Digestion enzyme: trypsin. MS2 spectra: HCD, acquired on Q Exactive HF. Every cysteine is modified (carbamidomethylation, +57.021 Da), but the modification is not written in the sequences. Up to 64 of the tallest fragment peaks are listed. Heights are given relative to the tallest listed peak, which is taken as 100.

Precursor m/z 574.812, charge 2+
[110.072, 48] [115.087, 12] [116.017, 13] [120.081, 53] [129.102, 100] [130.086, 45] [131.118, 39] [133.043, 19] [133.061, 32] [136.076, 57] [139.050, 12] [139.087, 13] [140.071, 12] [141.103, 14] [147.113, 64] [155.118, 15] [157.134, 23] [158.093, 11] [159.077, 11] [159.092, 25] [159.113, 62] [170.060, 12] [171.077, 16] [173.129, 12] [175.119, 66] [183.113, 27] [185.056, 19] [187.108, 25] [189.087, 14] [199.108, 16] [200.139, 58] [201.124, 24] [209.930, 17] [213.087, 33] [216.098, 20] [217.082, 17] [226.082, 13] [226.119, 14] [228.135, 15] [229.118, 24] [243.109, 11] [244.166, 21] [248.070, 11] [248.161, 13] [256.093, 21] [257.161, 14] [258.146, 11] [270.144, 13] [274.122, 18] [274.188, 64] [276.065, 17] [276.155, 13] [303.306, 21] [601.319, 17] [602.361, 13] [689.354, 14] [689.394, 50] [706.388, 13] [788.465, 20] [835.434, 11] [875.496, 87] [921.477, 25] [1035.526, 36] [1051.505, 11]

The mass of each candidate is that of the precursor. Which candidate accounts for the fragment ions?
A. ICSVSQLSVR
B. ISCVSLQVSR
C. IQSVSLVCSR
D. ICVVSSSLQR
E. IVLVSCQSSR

Choice A, ICSVSQLSVR.

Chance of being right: 99%
Peak assignments:
875.50 → y8
175.12 → y1
274.19 → y2
689.39 → y6
1035.53 → y9
788.47 → y7
133.04 → immonium C(cam)
274.12 → b2
257.16 → y2-NH3
602.36 → y5
158.09 → y1-NH3